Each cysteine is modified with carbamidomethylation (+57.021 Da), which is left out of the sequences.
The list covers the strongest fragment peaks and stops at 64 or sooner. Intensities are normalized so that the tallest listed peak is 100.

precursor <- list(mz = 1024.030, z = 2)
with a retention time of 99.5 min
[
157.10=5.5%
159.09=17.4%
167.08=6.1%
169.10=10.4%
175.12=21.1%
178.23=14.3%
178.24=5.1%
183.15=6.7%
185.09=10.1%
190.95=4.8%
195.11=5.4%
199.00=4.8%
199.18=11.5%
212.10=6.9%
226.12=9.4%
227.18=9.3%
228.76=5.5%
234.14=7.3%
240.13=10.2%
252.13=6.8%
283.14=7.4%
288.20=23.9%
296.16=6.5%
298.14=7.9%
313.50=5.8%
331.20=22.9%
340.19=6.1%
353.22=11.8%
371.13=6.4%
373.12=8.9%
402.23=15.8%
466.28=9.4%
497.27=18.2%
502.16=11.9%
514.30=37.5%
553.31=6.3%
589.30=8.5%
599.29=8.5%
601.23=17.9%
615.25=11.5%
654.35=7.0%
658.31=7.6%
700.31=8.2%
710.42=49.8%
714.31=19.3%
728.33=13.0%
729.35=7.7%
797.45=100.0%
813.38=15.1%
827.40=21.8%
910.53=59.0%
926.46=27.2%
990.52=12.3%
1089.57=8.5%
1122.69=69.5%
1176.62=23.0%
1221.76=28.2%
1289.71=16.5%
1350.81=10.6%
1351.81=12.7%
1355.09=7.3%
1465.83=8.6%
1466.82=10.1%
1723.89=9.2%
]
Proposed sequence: LLGS(ph)MDEVVLLSPVPELR
ID confidence: almost certain, 99%
Competing matches: none close
Elemental formula: C88H152N21O30PS; Calculated monoisotopic mass: 2046.0472 Da; Bond coverage: 11 of 17; Taxon: Mus musculus; Neutral mass: 2046.045 Da; Order taken from the database: G3-M5, V9-L10, P13-V14, P15-E16
Peaks accounted for:
[
157.10=5.5% int(SP-CO)
159.09=17.4% ?
167.08=6.1% int(SP-H2O)
169.10=10.4% ?
175.12=21.1% y1
178.23=14.3% ?
178.24=5.1% ?
183.15=6.7% ?
185.09=10.1% int(SP)
190.95=4.8% ?
195.11=5.4% ?
199.00=4.8% ?
199.18=11.5% a2
212.10=6.9% ?
226.12=9.4% ?
227.18=9.3% b2
228.76=5.5% ?
234.14=7.3% ?
240.13=10.2% ?
252.13=6.8% ?
283.14=7.4% ?
288.20=23.9% y2
296.16=6.5% ?
298.14=7.9% ?
313.50=5.8% ?
331.20=22.9% ?
340.19=6.1% int(PEL)
353.22=11.8% b4-H3PO4
371.13=6.4% ?
373.12=8.9% ?
402.23=15.8% ?
466.28=9.4% ?
497.27=18.2% y4-NH3
502.16=11.9% ?
514.30=37.5% y4
553.31=6.3% ?
589.30=8.5% ?
599.29=8.5% b6-H3PO4
601.23=17.9% ?
615.25=11.5% ?
654.35=7.0% ?
658.31=7.6% ?
700.31=8.2% ?
710.42=49.8% y6
714.31=19.3% ?
728.33=13.0% b7-H3PO4
729.35=7.7% ?
797.45=100.0% y7
813.38=15.1% ?
827.40=21.8% b8-H3PO4
910.53=59.0% y8
926.46=27.2% b9-H3PO4
990.52=12.3% ?
1089.57=8.5% ?
1122.69=69.5% y10
1176.62=23.0% ?
1221.76=28.2% y11
1289.71=16.5% ?
1350.81=10.6% y12
1351.81=12.7% y12 isotope
1355.09=7.3% ?
1465.83=8.6% y13
1466.82=10.1% ?
1723.89=9.2% ?
]

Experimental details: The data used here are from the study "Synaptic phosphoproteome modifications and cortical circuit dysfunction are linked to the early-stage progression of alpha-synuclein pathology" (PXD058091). The sample was obtained from Mus musculus. Sample conditions: strain: C57; material: sensorimotor cortex homogenate; treatment: alpha-synuclein preformed fibrils; time: 3 months post-injection; extract: phosphopeptide enrichment (PolyMAC). Cleaved with trypsin. Precursors were fragmented using HCD; instrument: Orbitrap Fusion Lumos.